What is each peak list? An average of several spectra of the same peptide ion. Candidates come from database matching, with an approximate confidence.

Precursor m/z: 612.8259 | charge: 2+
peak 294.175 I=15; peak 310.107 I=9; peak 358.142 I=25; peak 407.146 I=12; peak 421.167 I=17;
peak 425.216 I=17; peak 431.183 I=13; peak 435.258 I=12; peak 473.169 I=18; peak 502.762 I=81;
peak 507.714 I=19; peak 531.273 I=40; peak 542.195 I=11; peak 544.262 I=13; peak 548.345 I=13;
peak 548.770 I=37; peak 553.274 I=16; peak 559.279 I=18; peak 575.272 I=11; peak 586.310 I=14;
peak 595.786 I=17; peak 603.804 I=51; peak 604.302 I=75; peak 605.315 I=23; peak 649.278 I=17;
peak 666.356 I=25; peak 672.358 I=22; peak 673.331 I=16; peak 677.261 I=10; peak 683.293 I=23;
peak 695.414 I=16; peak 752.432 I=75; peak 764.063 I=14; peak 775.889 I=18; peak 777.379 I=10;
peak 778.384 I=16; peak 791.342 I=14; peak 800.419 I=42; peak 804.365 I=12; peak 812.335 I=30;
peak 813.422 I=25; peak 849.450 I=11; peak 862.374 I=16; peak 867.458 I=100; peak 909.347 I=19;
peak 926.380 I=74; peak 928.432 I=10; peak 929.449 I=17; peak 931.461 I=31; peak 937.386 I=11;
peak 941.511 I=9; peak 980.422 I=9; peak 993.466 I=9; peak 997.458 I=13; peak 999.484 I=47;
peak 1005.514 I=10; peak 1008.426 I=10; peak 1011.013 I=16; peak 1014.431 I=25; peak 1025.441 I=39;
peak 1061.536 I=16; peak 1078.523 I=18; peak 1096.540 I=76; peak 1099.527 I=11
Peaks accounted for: 294.18 y2 +FK; 425.22 y3 +M; 553.27 y4 +Q; 666.36 y5 +I; 813.42 y6 +F; 999.48 y8 +AD; 1096.54 y9 +P; 548.77 y9++; 559.28 b5; 672.36 b6 +I; 800.42 b7 +Q; 931.46 b8 +M; 1078.52 b9 +F; 603.80 parent-H2O++; 604.30 parent-NH3++; 431.18 int PADF; 544.26 int PADFI
Rank 1: KPADFIQMFK (99%)
Mods: none
Calculated monoisotopic mass: 1223.6373 Da
Bonds covered: 8 of 9

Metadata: The sample material stems from Zea mays. Frag. method: CID.